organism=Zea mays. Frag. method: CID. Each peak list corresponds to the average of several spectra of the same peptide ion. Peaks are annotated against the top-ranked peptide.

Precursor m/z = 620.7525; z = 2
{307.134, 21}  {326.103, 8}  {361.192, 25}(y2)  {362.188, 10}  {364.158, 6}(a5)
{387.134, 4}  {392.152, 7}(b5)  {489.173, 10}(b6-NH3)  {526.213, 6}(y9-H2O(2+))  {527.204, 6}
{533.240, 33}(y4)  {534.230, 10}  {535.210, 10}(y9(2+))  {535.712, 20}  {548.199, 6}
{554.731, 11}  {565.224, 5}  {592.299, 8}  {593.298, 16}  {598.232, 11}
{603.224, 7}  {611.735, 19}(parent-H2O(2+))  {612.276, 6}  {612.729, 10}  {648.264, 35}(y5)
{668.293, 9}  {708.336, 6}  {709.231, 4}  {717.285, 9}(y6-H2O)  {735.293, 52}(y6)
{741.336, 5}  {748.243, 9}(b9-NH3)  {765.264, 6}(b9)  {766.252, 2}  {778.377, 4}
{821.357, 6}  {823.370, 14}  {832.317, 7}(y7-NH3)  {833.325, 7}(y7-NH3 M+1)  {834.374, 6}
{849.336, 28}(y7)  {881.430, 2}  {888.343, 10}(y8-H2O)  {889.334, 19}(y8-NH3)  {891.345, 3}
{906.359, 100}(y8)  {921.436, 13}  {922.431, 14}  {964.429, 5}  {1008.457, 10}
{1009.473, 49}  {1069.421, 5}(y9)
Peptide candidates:
#1 GGGYGNSDGN[Deamidated]WR [99%]
Modified residues: deamidation on N10; Bond coverage: 8 of 11; Stretches of unproven order: W11-R12